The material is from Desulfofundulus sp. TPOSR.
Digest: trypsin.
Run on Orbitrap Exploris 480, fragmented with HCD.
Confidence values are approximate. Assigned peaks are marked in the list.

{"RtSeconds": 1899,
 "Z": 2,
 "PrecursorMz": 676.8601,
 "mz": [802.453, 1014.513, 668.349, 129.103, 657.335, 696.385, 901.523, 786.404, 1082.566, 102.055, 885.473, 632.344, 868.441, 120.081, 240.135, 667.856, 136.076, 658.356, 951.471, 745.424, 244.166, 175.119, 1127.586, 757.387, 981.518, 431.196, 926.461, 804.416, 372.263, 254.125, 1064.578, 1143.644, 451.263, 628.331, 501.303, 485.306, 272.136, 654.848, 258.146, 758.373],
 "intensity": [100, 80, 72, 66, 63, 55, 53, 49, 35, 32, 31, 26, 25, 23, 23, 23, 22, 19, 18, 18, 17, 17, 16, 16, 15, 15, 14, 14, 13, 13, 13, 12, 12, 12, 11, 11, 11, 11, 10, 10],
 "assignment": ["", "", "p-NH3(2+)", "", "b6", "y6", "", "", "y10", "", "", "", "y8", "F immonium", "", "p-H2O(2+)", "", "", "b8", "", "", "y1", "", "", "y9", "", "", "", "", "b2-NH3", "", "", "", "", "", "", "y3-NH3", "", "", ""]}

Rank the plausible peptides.
NRTLGDFFLGGR [0.99]

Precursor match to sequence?
m/z calculated: 676.8571. Resulting error: +4.4 ppm.

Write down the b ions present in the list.
b6 and b8.